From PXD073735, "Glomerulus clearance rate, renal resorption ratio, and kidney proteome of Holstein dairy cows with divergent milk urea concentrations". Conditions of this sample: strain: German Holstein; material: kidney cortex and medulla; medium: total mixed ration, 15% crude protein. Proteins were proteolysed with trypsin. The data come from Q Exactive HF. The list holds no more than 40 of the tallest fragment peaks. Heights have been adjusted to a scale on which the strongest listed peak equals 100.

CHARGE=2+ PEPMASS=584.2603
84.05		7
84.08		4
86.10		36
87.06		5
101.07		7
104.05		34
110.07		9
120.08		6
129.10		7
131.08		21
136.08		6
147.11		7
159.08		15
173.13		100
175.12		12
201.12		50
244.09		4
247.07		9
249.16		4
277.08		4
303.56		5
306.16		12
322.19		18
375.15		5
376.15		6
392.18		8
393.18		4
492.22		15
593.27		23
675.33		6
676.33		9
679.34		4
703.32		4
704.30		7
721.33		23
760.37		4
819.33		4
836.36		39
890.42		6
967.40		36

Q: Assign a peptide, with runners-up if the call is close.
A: SLMDQTGEMR - 0.99

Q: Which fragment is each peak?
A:
y1: 175.12
y2: 306.16
y4: 492.22
y5: 593.27
y6: 721.33
y7: 836.36
y8: 967.40
b2: 201.12
y6-H2O: 703.32
y6-NH3: 704.30
y7-NH3: 819.33
a2: 173.13
internal TG-CO: 131.08
internal TG: 159.08
internal DQ: 244.09
internal MD: 247.07
imm(E-H2O): 84.05
imm(L/I): 86.10
imm(Q): 101.07
imm(M): 104.05

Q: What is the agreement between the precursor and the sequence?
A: The calculated m/z comes out at 584.2603, for an error of 0.0 ppm.

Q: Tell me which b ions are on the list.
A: b2.

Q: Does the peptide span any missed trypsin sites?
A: None.